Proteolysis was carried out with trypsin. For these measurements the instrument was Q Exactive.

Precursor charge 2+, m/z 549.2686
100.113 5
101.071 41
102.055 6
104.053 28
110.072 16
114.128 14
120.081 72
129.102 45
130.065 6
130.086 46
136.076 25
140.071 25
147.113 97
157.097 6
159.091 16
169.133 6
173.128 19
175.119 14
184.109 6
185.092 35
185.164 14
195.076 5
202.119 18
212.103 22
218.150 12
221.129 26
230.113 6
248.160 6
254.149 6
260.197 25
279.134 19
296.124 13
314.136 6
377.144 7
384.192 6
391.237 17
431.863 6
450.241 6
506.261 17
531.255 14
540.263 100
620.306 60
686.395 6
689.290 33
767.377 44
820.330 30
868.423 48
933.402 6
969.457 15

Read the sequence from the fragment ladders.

Precursor (2+) at m/z 549.2686: neutral mass 1096.523 Da.

y ions read from the C-terminal end; the starting point is water plus a proton (19.018):
y1 147.113: +128.095 = K
y2 260.197: +113.084 = L/I
y3 391.237: +131.040 = M
y4 506.261: +115.024 = D
y5 620.306: +114.045 = N
y6 767.377: +147.071 = F
y7 868.423: +101.046 = T
From the final y ion to the full peptide (MH+): 229.11 = possibly Q + T

Together the steps give [229.11 Da]TFNDMLK, with each open stretch written as its mass. Read L as L or I.

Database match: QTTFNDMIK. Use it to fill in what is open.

229.11 = QT (calculated 229.106)
Whole peptide: calculated 1096.522 Da, measured 1096.523.

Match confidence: 0.99
Labelled peaks:
a1	101.071
M immonium	104.053
F immonium	120.081
y1-H2O	129.102
y1-NH3	130.086
y1	147.113
a2	202.119
b2-H2O	212.103
b2	230.113
y2	260.197
b3-NH3	314.136
internal FND	377.144
y6^2	384.192
y3	391.237
y4	506.261
p-H2O^2	540.263
y5	620.306
b6-H2O	689.290
y6	767.377
b7-H2O	820.330
y7	868.423
b8-H2O	933.402